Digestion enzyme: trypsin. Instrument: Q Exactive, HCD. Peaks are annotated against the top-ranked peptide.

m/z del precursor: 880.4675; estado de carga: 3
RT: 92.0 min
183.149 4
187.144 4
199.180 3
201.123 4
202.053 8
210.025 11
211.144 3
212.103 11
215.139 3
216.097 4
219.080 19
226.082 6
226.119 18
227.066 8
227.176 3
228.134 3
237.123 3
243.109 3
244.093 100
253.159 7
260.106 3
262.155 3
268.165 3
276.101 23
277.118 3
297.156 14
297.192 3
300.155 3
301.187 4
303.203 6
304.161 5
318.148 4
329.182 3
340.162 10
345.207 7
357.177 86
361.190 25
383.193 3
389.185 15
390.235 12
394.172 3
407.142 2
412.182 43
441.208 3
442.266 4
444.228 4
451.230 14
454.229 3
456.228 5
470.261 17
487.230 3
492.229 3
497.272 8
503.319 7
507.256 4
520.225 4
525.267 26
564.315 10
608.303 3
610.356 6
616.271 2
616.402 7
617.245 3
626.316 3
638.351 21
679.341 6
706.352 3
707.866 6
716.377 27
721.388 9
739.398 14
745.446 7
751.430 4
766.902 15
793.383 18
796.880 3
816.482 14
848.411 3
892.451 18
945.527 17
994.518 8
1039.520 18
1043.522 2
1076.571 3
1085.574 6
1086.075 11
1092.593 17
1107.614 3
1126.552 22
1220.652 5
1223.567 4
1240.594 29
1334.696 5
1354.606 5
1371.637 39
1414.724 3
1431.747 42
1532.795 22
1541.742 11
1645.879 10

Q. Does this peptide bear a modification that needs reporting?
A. Nope.

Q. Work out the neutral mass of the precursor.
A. Mass (neutral) 2638.381 Da, computed as (m/z − 1.00728) × 3.

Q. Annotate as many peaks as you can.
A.
* 183.149 = internal-IP-CO
* 187.144 = internal-IT-CO
* 199.180 = internal-II-CO
* 201.123 = internal-LS
* 211.144 = internal-IP
* 212.103 = internal-PN
* 215.139 = internal-IT
* 216.097 = a2
* 226.082 = b2-H2O
* 226.119 = internal-PQ
* 227.066 = b2-NH3
* 227.176 = internal-II
* 243.109 = internal-NQ
* 244.093 = b2
* 277.118 = internal-FE
* 297.156 = internal-PQA
* 300.155 = internal-ADI
* 303.203 = y3
* 329.182 = a3
* 340.162 = internal-PNQ
* 357.177 = b3
* 390.235 = y4
* 412.182 = internal-PQAD
* 441.208 = internal-TPNQ
* 442.266 = a4
* 470.261 = b4
* 487.230 = internal-PNQF
* 503.319 = y5
* 525.267 = internal-PQADI
* 616.271 = internal-PNQFE
* 616.402 = y6
* 638.351 = internal-PQADII
* 707.866 = y13-NH3^2+
* 716.377 = y13^2+
* 745.446 = y7
* 766.902 = y14^2+
* 816.482 = y8
* 945.527 = y9
* 994.518 = b9
* 1076.571 = y20-H2O^2+
* 1085.574 = y20^2+
* 1086.075 = y20^2+ isotope
* 1092.593 = y10
* 1107.614 = b10
* 1220.652 = y11
* 1334.696 = y12
* 1414.724 = y13-NH3
* 1431.747 = y13
* 1532.795 = y14
* 1645.879 = y15

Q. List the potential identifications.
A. DQIIPQADIITPNQFEAELLSGVK
Certainty: very strong
Other contenders: none found

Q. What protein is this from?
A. Pyridoxal kinase (PLOB_00049195, A0ABN8Q1K1), residues 136 to 159.